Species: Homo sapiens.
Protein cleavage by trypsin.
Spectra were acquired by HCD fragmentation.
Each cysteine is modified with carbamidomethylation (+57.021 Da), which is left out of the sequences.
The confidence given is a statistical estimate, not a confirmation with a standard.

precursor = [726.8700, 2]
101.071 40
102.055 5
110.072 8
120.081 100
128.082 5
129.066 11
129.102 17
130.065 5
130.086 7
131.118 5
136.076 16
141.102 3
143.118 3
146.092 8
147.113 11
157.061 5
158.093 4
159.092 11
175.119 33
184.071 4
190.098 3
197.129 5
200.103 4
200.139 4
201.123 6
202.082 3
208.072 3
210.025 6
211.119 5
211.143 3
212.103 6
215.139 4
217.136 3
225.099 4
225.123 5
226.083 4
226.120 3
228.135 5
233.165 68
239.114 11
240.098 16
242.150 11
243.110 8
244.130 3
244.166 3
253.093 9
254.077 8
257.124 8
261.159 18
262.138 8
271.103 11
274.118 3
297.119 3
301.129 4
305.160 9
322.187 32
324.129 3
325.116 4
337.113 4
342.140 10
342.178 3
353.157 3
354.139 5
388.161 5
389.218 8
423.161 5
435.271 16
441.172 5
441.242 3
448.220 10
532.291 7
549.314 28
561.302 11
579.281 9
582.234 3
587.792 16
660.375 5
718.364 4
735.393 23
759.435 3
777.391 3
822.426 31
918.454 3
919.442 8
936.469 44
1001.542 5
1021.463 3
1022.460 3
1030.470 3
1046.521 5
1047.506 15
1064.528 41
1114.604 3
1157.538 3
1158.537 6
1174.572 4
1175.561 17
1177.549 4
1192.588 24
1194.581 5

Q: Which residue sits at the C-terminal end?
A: It is arginine (R).

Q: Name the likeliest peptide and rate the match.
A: FLQQNSWNIFR
Match probability: 0.99

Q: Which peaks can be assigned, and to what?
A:
120.081,imm F
233.165,a2
936.469,y7
1064.528,y8
101.071,imm Q
175.119,y1
322.187,y2
822.426,y6
549.314,y4
1192.588,y9
735.393,y5
261.159,b2
1175.561,y9-NH3
587.792,y9-H2O^2+
435.271,y3
1047.506,y8-NH3
242.150,int. LQ
159.092,imm W
305.160,y2-NH3
243.110,int. QN
919.442,y7-NH3
257.124,int. QQ
389.218,b3
532.291,y4-NH3
228.135,int. NI
388.161,int. NSW
1046.521,y8-H2O
301.129,int. WN
158.093,y1-NH3
200.139,int. NI-CO
1174.572,y9-H2O
184.071,int. NS-H2O
918.454,y7-H2O
274.118,int. SW
202.082,int. NS

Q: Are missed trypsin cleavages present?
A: There are none.

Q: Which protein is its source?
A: Cyclic nucleotide-binding domain-containing protein 2 (CNBD2, Q96M20), residues 488 to 498.

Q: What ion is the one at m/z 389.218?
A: m/z 389.218 is assigned as b3, that is, the first 3 residues (FLQ), charge 1+.

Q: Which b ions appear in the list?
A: b2 and b3.